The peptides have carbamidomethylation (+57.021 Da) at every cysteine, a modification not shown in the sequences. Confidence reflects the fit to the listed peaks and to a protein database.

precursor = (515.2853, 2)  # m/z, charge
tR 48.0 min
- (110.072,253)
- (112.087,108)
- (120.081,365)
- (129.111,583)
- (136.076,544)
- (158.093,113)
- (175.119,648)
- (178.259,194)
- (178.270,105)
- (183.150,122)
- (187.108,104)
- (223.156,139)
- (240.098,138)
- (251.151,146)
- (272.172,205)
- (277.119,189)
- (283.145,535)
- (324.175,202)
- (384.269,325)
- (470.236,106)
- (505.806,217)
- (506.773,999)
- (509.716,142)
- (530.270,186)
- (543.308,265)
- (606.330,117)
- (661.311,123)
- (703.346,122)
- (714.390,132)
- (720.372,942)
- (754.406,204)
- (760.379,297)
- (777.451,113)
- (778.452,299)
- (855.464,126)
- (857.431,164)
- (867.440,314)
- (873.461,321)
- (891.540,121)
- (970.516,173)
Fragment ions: y1 +R = 175.119, y6 = 760.379, y7 +L = 873.461, b4 = 543.308, b6 +PN = 754.406, y1-17 = 158.093, y4-17 = 470.236, precursor-17^2 = 506.773, immonium R-17 = 112.087
Best hit: RLCLPNTR
Match probability: 50%
Other candidates: RICLPNTR, probability 50%
The I/L forms fit the peaks equally well.
Measured neutral mass: 1028.556 Da

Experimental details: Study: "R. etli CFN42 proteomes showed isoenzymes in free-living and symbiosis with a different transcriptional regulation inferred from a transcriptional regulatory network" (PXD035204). The sample originates from Rhizobium etli CFN 42. Conditions of this sample: strain: CFN42; material: free-living cells; setting: free-living culture; time: 6 h growth; medium: minimal medium with ammonium chloride and succinate. enzyme=trypsin. For these measurements the instrument was LTQ and fragmentation was done by HCD.